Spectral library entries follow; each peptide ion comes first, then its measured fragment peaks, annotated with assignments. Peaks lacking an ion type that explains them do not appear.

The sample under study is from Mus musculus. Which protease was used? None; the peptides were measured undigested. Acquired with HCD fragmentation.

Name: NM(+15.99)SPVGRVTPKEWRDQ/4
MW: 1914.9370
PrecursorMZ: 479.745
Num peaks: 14
102.056 7 imm(E)
130.050 9 y1-NH3
147.077 7 y1
198.088 8 b2-CH4SO
262.086 14 b2
392.714 7 y13++++
457.911 17 y11+++
471.230 9 b9-NH3++
523.284 100 y13+++
604.285 19 y4
686.361 14 y11++
733.328 21 y5
735.896 14 y12++
784.423 7 y13++
P(correct): 0.99

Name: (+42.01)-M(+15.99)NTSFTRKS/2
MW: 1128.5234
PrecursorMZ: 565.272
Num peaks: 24
120.081 6 imm(F)
162.059 11 a1
188.103 9 int(NT-CO)
190.054 100 b1
216.099 13 int(NT)
240.098 7 b2-CH4SO
304.097 8 b2
341.146 5 b3-CH4SO
390.247 6 y3
405.145 11 b3
413.726 9 y7++
461.742 10 y8-H2O++
462.232 6 y8-NH3++
470.747 19 y8++
491.295 10 y4
533.271 65 p-CH4SO++
556.265 11 p-H2O++
620.353 8 y5-H2O
638.364 19 y5
725.396 52 y6
826.444 21 y7
922.475 5 y8-H2O
923.458 9 y8-NH3
940.487 46 y8
P(correct): 0.99